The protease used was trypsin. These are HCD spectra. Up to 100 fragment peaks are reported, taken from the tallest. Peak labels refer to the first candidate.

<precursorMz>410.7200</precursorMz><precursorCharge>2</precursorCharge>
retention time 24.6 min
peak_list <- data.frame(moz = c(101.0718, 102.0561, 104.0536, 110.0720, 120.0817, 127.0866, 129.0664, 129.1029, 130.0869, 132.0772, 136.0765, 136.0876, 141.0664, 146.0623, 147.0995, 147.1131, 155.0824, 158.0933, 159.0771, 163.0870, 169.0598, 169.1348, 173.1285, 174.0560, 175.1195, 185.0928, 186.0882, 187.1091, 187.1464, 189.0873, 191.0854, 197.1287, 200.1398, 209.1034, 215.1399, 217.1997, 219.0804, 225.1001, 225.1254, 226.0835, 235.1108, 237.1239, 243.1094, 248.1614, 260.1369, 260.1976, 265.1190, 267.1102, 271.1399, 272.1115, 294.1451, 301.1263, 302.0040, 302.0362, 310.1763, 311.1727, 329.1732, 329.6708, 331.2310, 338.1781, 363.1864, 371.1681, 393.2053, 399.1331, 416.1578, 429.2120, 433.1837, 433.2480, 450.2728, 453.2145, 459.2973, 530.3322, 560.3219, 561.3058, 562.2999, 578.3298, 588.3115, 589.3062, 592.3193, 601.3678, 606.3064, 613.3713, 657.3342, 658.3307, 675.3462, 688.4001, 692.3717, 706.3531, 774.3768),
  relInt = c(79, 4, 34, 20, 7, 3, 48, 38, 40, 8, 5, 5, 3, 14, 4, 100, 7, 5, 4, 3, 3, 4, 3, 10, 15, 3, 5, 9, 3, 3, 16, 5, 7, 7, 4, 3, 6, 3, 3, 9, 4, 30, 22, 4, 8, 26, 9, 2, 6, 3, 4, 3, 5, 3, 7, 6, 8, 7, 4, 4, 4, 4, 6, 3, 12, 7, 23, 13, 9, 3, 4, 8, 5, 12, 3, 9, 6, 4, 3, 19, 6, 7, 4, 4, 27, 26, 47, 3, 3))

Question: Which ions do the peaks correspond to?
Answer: y1 +K = 147.1131; y2 +I = 260.1976; y3 +W(kyn) = 450.2728; y4 +Q = 578.3298; y5 +N = 692.3717; b2 +GA = 129.0664; b3 +N = 243.1094; b4 +Q = 371.1681; y1-H2O = 129.1029; y1-NH3 = 130.0869; y3-NH3 = 433.2480; y4-H2O = 560.3219; y4-NH3 = 561.3058; y5-NH3 = 675.3462; y5-NH3(2+) = 338.1781; b3-H2O = 225.1001; b3-NH3 = 226.0835; a2 = 101.0718; internal-AN-CO = 158.0933; internal-AN = 186.0882; internal-NQW(kyn) = 433.1837

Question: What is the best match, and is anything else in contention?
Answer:
* GANQW(kyn)IK (strong, 90%)

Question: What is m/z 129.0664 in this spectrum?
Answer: Ion b2 is the peak at m/z 129.0664: the first 2 residues (GA), charge 1+.